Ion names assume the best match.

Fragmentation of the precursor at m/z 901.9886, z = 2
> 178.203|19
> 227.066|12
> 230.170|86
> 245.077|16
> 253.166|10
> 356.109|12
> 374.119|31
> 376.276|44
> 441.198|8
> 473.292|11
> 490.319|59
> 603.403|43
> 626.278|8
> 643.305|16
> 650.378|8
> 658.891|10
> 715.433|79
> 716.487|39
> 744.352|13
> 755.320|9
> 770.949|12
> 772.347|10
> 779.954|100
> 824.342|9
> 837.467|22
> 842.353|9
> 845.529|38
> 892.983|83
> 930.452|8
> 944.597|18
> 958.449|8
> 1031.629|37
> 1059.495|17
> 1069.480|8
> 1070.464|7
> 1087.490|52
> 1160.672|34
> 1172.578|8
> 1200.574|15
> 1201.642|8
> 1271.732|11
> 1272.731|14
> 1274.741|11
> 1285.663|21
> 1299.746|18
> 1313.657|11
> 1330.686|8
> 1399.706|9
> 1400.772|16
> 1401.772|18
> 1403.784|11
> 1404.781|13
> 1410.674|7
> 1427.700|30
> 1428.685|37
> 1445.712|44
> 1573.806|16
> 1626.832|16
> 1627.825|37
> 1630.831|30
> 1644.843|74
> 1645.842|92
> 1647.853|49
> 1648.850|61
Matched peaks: {"b2-H2O": 227.066, "whole tag": 230.170, "b2": 245.077, "b3-H2O": 356.109, "b3": 374.119, "y1": 376.276, "y2-NH3": 473.292, "y2": 490.319, "y3": 603.403, "b5-NH3": 626.278, "b5": 643.305, "y9-NH3++": 650.378, "y9++": 658.891, "y10++": 715.433, "y4": 716.487, "a6": 744.352, "b6-NH3": 755.320, "y11-H2O++": 770.949, "b6": 772.347, "y11++": 779.954, "y12++": 837.467, "b7-NH3": 842.353, "y5": 845.529, "precursor-H2O++": 892.983, "a8": 930.452, "y6": 944.597, "b8": 958.449, "y7": 1031.629, "a9": 1059.495, "b9-H2O": 1069.480, "b9-NH3": 1070.464, "b9": 1087.490, "y8": 1160.672, "a10": 1172.578, "b10": 1200.574, "a11": 1285.663, "y9-NH3": 1299.746, "b11": 1313.657, "a12": 1399.706, "b12-NH3": 1410.674, "b12": 1427.700}
Sequence: EDEIRESVEIINK(tmt) [confident, 99%]
PTMs: a TMT 6/10/11-plex tag on K13; Mass error: +0.1 ppm; Matched intensity: 64%; Backbone bonds with an ion: 12 of 12; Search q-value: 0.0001; Protein match: Ornithine aminotransferase, mitochondrial (Oat, P29758); Residues: 422-434; Neutral mass: 1801.963 Da; Order taken from the database: none

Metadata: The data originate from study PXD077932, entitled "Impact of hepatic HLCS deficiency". The sample is from Mus musculus. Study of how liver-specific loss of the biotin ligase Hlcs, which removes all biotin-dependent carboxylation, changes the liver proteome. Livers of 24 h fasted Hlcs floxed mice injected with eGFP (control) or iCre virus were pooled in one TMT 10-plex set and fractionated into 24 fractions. Sample details: run type: fraction series; material: liver; genotype: Hlcs floxed; time: 24 h fasted; tmt mix: eGFP-injected control and iCre-injected Hlcs liver knockout; fraction: 7. The sample was digested using trypsin. Data were collected with HCD fragmentation on Orbitrap Fusion Lumos.